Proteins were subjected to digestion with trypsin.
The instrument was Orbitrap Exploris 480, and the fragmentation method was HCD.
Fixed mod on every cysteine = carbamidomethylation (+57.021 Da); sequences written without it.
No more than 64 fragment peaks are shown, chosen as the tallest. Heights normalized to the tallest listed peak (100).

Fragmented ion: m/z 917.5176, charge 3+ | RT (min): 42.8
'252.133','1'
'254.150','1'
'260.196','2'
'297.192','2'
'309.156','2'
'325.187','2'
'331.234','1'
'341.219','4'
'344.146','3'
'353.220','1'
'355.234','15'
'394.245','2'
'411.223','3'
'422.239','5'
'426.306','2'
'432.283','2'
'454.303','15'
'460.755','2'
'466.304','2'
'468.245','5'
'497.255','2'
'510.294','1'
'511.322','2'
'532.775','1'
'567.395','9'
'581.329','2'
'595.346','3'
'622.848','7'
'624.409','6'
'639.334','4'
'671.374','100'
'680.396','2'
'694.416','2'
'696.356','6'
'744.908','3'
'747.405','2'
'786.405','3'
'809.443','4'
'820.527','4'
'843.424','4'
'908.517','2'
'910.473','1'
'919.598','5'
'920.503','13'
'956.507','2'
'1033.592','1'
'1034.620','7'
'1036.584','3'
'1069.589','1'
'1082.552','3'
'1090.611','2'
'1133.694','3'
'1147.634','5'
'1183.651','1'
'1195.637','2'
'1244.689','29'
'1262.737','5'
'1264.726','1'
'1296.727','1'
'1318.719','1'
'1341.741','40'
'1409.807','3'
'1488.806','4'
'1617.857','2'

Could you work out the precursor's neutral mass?
2749.531 Da, the result of (m/z minus 1.00728) times 3.

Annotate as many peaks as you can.
260.196 [y2 +LK], 331.234 [y3 +A], 432.283 [y4 +T], 595.346 [y5 +Y], 694.416 [y6 +V], 920.503 [y8 +PE], 460.755 [y8++], 1033.592 [y9 +L], 1090.611 [y10 +G], 1147.634 [y11 +G], 1244.689 [y12 +P], 622.848 [y12++], 1341.741 [y13 +P], 671.374 [y13++], 1488.806 [y14 +F], 744.908 [y14++], 1617.857 [y15 +E], 355.234 [b3 +IIQ], 454.303 [b4 +V], 624.409 [b6 +LG], 820.527 [b8 +PV], 919.598 [b9 +V], 1034.620 [b10 +D], 1133.694 [b11 +V], 1262.737 [b12 +E], 1409.807 [b13 +F], 426.306 [a4], 252.133 [int(PPG)], 254.150 [int(GPV)], 309.156 [int(PPGG)], 325.187 [int(PGGL)], 341.219 [int(IQV)], 344.146 [int(DVE)], 353.220 [int(GPVV)], 411.223 [int(PVVD)], 422.239 [int(PPGGL)], 510.294 [int(PVVDV)], 639.334 [int(PVVDVE)]

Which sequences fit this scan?
IIQVLGPVVDVEFPPGGLPEVYTALK
Assignment confidence: very strong, 99%

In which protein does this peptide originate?
ATP synthase subunit beta (atpD, Q1CX36), residues 11 to 36.